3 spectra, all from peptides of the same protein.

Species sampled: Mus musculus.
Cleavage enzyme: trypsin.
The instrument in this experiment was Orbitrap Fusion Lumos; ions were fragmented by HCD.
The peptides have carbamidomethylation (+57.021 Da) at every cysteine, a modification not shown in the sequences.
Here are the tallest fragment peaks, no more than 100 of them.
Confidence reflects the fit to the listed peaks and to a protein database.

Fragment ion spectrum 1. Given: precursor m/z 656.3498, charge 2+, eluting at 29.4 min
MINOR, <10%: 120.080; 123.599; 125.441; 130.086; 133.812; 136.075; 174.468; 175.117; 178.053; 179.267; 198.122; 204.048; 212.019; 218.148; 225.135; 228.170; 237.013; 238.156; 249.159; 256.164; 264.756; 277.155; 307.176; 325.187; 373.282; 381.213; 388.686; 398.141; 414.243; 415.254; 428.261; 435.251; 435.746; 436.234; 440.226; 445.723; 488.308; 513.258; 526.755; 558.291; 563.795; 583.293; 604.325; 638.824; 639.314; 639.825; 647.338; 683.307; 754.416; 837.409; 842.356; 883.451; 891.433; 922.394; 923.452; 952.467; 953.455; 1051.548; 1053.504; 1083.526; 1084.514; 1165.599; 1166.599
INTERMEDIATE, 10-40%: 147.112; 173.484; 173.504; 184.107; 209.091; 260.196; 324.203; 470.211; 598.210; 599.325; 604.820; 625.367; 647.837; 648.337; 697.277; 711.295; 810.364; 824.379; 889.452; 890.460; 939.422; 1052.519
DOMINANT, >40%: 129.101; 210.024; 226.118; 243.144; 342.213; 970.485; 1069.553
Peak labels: y1 at 147.112, y2 at 260.196, y3 at 373.282, y4 at 488.308, y5 at 625.367, y6 at 754.416, y7 at 883.451, y8 at 970.485, y9 at 1069.553, y10(2+) at 599.325, b2 at 243.144, b3 at 342.213, b5 at 558.291, b7 at 824.379, b8 at 939.422, b8(2+) at 470.211, b9 at 1052.519, b9(2+) at 526.755, b10 at 1165.599, b10(2+) at 583.293, y1-18 at 129.101, y1-17 at 130.086, y8-18 at 952.467, y8-17 at 953.455, y9-18 at 1051.548, b2-18 at 225.135, b2-17 at 226.118, b3-18 at 324.203, b3-17 at 325.187, b8-17 at 922.394, p-18(2+) at 647.338, p-17(2+) at 647.837, internal KV at 228.170, p-17(2+)+i at 648.337, b10+i at 1166.599
Assignment: NKVSEEHDILK - 0.99

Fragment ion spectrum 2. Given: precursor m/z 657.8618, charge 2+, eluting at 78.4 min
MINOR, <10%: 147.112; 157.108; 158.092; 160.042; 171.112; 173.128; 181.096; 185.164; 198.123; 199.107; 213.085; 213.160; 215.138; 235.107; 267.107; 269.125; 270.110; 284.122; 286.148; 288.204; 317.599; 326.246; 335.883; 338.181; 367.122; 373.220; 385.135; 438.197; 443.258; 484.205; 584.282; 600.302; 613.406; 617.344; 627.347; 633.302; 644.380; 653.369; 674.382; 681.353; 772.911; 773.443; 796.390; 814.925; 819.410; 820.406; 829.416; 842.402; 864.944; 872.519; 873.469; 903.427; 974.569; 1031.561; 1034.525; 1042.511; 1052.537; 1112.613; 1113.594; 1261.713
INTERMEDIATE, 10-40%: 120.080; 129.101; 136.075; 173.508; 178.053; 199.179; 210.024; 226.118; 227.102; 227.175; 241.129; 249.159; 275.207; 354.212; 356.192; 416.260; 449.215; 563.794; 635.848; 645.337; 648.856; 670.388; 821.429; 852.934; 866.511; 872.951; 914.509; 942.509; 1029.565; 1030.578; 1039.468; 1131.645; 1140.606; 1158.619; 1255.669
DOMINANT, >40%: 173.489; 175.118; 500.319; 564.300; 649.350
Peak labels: y1 at 175.118, y3 at 373.220, y6 at 670.388, y8 at 866.511, y9 at 1029.565, y10 at 1158.619, b2 at 286.148, b3 at 449.215, b5 at 645.337, b7 at 829.416, b8 at 942.509, b10 at 1140.606, y1-18 at 157.108, y1-17 at 158.092, y3-17 at 356.192, y6-17 at 653.369, b2-17 at 269.125, a5 at 617.344, a8 at 914.509, a10 at 1112.613, p-18(2+) at 648.856, p-17(2+) at 649.350, imm. Y at 136.075
Assignment: REYPVPSLPTR - 0.99

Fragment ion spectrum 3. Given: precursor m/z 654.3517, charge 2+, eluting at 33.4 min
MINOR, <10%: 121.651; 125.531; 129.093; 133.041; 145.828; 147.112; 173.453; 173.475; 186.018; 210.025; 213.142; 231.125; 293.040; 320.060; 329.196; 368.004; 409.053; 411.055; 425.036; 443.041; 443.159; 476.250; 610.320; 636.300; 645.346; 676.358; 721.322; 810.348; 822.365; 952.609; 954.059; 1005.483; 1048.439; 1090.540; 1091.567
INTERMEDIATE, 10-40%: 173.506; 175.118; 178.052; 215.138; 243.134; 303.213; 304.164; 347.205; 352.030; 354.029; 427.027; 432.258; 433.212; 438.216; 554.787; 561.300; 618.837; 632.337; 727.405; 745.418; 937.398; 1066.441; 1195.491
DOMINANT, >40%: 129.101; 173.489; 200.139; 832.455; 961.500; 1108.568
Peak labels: y1 at 175.118, y2 at 303.213, y3 at 432.258, y4 at 561.300, y5 at 632.337, y6 at 745.418, y7 at 832.455, y8 at 961.500, y9 at 1108.568, y9(2+) at 554.787, y10(2+) at 618.837, b2 at 200.139, b3 at 347.205, b4 at 476.250, b6 at 676.358, b9 at 1005.483, y6-18 at 727.405, y9-18 at 1090.540, y10-17(2+) at 610.320, b3-18 at 329.196, p-18(2+) at 645.346
Assignment: AKFESLAEEKR - 0.99

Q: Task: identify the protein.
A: Hematopoietic lineage cell-specific protein (Hcls1, P49710).

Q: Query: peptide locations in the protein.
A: NKVSEEHDILK (59-69), AKFESLAEEKR (240-250), REYPVPSLPTR (321-331).

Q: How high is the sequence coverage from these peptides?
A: Covered residues: 33/486 (7%).